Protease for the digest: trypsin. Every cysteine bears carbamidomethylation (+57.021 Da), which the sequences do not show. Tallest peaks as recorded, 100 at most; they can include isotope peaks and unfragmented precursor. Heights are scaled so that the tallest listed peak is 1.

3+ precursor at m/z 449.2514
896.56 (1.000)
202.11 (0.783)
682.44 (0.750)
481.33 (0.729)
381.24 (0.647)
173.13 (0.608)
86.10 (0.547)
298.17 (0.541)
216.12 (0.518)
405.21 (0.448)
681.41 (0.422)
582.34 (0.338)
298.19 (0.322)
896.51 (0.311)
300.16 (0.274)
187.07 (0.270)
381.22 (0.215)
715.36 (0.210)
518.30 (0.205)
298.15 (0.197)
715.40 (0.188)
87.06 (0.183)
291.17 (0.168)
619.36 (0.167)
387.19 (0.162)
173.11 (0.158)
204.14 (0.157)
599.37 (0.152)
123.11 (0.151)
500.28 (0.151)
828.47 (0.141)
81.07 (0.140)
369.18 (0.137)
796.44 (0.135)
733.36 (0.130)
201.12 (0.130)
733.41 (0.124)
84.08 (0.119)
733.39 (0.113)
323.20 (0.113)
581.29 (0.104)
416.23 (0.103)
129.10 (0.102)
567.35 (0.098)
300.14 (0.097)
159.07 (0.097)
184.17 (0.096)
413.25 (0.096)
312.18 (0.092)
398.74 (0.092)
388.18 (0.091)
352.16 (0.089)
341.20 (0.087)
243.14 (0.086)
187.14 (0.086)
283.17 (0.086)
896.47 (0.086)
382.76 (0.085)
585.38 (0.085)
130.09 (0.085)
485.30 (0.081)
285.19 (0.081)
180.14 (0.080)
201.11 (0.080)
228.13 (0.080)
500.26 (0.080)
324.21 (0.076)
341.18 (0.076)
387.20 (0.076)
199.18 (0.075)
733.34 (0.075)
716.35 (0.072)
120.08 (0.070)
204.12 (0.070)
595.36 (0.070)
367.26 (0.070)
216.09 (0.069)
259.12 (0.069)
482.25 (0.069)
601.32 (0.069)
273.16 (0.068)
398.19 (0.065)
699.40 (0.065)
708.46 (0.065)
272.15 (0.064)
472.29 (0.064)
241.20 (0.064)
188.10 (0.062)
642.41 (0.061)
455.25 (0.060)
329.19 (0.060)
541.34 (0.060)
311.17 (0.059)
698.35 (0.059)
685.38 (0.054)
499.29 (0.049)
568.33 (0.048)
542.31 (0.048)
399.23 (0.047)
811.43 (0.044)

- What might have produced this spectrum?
  SLGELINTLNSGK [99%]

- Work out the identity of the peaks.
  84.08 is imm. K-NH3, 86.10 is imm. L/I, 87.06 is imm. N, 129.10 is y1-H2O, 130.09 is y1-NH3, 173.13 is a2, 201.12 is b2, 204.14 is y2, 273.16 is y3-H2O, 291.17 is y3, 300.16 is internal LGE, 311.17 is internal INT-H2O, 329.19 is internal INT, 369.18 is b4-H2O, 387.19 is b4, 387.20 is y4-H2O, 388.18 is y4-NH3, 405.21 is y4, 413.25 is internal LGEL, 472.29 is a5, 500.28 is b5, 518.30 is y5, 595.36 is b6-H2O, 601.32 is y6-H2O, 619.36 is y6, 715.36 is y7-H2O, 716.35 is y7-NH3, 733.39 is y7, 811.43 is b8-NH3, 828.47 is b8

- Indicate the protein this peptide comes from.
  Triosephosphate isomerase (tpi1, Q7ZWN5), residues 20 to 32.